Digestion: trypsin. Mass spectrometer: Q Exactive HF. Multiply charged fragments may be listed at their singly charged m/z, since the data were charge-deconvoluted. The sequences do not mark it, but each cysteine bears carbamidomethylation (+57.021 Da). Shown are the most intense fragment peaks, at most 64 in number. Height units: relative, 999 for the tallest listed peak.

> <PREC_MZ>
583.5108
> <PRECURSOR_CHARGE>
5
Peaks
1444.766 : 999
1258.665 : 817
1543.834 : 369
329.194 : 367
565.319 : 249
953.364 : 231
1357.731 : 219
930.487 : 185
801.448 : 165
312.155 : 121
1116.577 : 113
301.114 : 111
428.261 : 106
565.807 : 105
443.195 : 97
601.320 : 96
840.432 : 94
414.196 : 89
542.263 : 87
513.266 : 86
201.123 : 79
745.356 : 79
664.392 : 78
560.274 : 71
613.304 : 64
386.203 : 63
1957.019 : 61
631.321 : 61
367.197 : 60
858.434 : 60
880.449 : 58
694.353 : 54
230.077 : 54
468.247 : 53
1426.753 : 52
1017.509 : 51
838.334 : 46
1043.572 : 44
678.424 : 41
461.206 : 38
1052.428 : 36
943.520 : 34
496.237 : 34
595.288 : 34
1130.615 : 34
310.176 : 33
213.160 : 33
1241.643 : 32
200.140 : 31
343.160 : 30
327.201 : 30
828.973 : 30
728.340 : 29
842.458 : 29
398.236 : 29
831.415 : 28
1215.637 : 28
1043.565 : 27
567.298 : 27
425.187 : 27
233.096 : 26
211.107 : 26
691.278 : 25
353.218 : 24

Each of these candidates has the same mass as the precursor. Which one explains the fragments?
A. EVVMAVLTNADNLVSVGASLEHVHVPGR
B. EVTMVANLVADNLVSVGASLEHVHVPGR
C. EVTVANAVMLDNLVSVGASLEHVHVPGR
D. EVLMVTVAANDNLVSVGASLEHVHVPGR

Answer: B (EVTMVANLVADNLVSVGASLEHVHVPGR).

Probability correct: 0.99
Peak annotations: 329.194 y3; 428.261 y4; 565.319 y5; 664.392 y6; 801.448 y7; 930.487 y8; 1043.572 y9; 1130.615 y10; 565.807 y10++; 601.320 y11++; 1258.665 y12; 1357.731 y13; 1444.766 y14; 1543.834 y15; 1957.019 y19; 461.206 b4; 560.274 b5; 745.356 b7; 858.434 b8; 1241.643 y12-NH3; 1426.753 y14-H2O; 211.107 b2-H2O; 312.155 b3-H2O; 443.195 b4-H2O; 542.263 b5-H2O; 613.304 b6-H2O; 840.432 b8-H2O; 1116.577 b22-H2O++; 201.123 a2; 213.160 LV internal; 230.077 DN internal; 233.096 TM internal; 301.114 ADN internal; 327.201 NLV internal; 343.160 DNL internal; 414.196 ADNL internal